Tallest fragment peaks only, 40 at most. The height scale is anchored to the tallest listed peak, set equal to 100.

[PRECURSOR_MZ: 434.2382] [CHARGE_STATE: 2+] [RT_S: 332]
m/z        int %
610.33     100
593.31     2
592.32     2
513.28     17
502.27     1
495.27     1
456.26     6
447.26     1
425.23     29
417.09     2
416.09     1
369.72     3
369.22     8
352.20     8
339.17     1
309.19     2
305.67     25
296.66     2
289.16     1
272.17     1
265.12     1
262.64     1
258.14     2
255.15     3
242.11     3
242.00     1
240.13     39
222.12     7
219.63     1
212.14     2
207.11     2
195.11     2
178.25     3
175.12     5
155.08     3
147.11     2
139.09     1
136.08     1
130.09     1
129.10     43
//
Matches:
1. EKPGSPPR	99%
Modifications: none
Precursor mass error: +1.0 ppm
Intensity explained: 78%
Bonds covered: 7 of 7
Neutral mass: 866.462 Da
Order taken from the database: none
Peaks accounted for:
155.08 → internal-PG
175.12 → y1
195.11 → internal-PP
219.63 → y4-H2O(2+)
240.13 → b2-H2O
242.11 → internal-PGS
255.15 → y2-NH3
258.14 → b2
272.17 → y2
296.66 → y6-H2O(2+)
305.67 → y6(2+)
339.17 → internal-PGSP
352.20 → y3-NH3
369.22 → y3
369.72 → y7(2+)
425.23 → prec-H2O(2+)
456.26 → y4
495.27 → y5-H2O
513.28 → y5
592.32 → y6-H2O
593.31 → y6-NH3
610.33 → y6

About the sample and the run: The sample material stems from Homo sapiens. Peptides were generated by digestion with trypsin. MS2 spectra: HCD, acquired on Orbitrap Fusion Lumos.